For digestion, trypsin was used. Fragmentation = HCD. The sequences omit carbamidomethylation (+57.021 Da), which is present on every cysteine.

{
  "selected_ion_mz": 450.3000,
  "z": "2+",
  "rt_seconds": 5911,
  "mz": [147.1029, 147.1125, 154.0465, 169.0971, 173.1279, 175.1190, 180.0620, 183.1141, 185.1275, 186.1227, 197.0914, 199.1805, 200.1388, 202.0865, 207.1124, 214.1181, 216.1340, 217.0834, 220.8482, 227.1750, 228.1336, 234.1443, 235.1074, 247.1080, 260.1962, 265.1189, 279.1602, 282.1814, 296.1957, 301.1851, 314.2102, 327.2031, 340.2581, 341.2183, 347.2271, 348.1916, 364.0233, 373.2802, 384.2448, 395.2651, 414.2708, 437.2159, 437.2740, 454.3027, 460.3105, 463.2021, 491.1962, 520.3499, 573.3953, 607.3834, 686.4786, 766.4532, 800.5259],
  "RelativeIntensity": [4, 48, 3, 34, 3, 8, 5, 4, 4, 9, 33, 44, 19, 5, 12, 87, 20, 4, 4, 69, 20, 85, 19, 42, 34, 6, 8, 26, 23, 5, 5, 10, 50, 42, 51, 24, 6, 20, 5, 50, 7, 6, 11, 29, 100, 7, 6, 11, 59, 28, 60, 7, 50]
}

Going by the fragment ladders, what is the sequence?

At charge 2+, a precursor m/z of 450.3000 gives a neutral mass of 898.585 Da.

From a start of water plus a proton (19.018), the y ions read from the C-terminal end:
y1 147.1125: +128.0947 = K
y2 234.1443: +87.0318 = S
y3 347.2271: +113.0828 = L/I
y4 460.3105: +113.0834 = L/I
y5 573.3953: +113.0848 = L/I
y6 686.4786: +113.0833 = L/I
y7 800.5259: +114.0473 = N
Gap from the last y ion to MH+: 99.07 = V

Reading the b ions from the N-terminus, with a proton (1.007) as the start:
b2 214.1181: +213.1108 = a gap that may be G + R, or N + V (this step gives no order)
b3 327.2031: +113.0850 = L/I

So the match is VNLILISK, and its mass works out to 898.585 Da. The mass differences alone cannot distinguish L from I.

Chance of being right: 99%
Interpreted peaks: 147.11 -> y1; 234.14 -> y2; 347.23 -> y3; 460.31 -> y4; 573.40 -> y5; 686.48 -> y6; 800.53 -> y7; 214.12 -> b2; 327.20 -> b3; 216.13 -> y2-H2O; 197.09 -> b2-NH3; 186.12 -> a2; 199.18 -> int. LI-CO; 200.14 -> int. NL-CO; 227.18 -> int. LI; 228.13 -> int. NL; 340.26 -> int. LIL; 341.22 -> int. NLI; 454.30 -> int. NLIL